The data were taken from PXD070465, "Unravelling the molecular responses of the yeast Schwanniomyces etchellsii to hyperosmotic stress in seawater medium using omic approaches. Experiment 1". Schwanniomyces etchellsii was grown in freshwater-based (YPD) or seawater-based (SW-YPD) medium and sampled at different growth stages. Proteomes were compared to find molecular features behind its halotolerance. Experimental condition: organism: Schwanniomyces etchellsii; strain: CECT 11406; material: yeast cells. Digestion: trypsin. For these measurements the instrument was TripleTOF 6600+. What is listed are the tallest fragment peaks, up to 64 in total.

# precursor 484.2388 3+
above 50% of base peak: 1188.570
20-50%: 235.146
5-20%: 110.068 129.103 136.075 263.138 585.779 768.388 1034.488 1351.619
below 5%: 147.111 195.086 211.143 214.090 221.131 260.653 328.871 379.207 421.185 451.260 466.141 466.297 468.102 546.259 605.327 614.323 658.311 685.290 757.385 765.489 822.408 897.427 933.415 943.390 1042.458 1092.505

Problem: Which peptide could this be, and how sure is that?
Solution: VYPGHEYTGSNVK
Estimated probability: 99%

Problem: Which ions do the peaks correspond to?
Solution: y(11) 1188.57, a(2) 235.15, immonium Y 136.08, b(2) 263.14, y(9) 1034.49, y(12) 1351.62, y(11)-18^2 585.78, y(1)-18 129.10, y(7) 768.39, y(8) 897.43, int(PGHE) 421.19, y(6) 605.33, y(10)^2 546.26, y(1) 147.11, int(GH) 195.09, int(PGHEYT) 685.29

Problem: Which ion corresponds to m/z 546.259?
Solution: Ion y(10)^2 is the peak at m/z 546.259: the last 10 residues (GHEYTGSNVK), charge 2+.

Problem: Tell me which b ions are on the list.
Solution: b2.

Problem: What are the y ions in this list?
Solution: y1, y6, y7, y8, y9, y10, y11 and y12.